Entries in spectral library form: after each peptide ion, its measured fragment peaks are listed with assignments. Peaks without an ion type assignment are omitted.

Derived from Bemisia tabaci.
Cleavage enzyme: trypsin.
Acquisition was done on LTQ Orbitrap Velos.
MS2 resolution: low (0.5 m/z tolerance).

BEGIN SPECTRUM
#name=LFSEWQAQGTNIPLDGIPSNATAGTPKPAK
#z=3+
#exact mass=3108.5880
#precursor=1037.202
idx	m/z	Relative	assignment
1	540.28	8	y5
2	620.42	50	y13++
3	645.28	6	b5-H2O
4	698.41	9	y7
5	705.64	14	y15++
6	762.65	6	y16++
7	791.42	9	b6
8	844.41	6	b7-H2O
9	862.47	8	b7
10	863.40	5	b7 isotope
11	868.10	100	y18++
12	879.52	8	b16++
13	924.76	15	y19++
14	981.49	17	y20++
15	990.45	12	b8
16	1051.55	11	y22-H2O++
17	1060.57	43	y22++
18	1115.66	19	y23-H2O++
19	1124.68	28	y23++
20	1148.45	6	b10
21	1160.16	66	y24++
22	1206.79	5	b23++
23	1215.31	13	y25-H2O++
24	1224.44	46	y25++
25	1239.51	45	y13
26	1240.45	29	y13 isotope
27	1317.31	33	y26++
28	1357.56	9	b12-H2O
29	1358.61	12	b12-NH3
30	1359.51	5	b12-NH3 isotope
31	1375.42	24	b12
32	1376.46	21	b12 isotope
33	1409.63	12	y15
34	1410.76	10	y15 isotope
35	1425.15	7	y28++
36	1734.76	8	y18
37	1735.82	5	y18 isotope
38	1870.74	9	b17
39	1871.71	8	b17 isotope
END SPECTRUM
Confidence: very high

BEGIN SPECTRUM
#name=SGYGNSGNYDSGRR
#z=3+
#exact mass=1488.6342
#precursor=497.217
idx	m/z	Relative	assignment
1	449.55	57	y12+++
2	462.99	15	y8++
3	475.42	2	y4
4	506.41	13	y9++
5	549.22	2	b6-NH3
6	563.42	19	y10++
7	566.06	12	b6
8	566.91	2	b6 isotope
9	591.94	100	y11++
10	673.49	52	y12++
11	702.02	10	y13++
END SPECTRUM
Confidence: very high